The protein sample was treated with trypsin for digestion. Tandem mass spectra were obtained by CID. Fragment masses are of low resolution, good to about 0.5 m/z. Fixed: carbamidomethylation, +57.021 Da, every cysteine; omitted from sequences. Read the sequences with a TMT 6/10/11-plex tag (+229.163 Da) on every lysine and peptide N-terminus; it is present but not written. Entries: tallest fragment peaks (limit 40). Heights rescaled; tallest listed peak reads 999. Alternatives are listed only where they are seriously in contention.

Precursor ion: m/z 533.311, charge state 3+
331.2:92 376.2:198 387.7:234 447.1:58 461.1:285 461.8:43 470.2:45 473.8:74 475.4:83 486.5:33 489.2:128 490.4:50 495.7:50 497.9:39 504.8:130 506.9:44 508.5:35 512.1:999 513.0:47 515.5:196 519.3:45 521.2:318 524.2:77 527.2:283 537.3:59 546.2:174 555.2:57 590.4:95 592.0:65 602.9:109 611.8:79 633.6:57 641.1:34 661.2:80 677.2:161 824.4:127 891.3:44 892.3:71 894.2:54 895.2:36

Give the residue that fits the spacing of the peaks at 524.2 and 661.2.
Observed difference: 137.0. Matching residue: histidine (H). Residue mass: 137.1.

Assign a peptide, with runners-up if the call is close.
YMHLFSTIK
Confidence: 99%
Other contenders: none close

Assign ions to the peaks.
331.2 = b3++ | 376.2 = y1 | 387.7 = b4++ | 461.1 = b5++ | 489.2 = y2 | 490.4 = y2 isotope | 495.7 = b6-H2O++ | 504.8 = b6++ | 524.2 = b2 | 546.2 = b7-H2O++ | 555.2 = b7++ | 590.4 = y3 | 602.9 = b8-H2O++ | 611.8 = b8++ | 661.2 = b3 | 677.2 = y4 | 824.4 = y5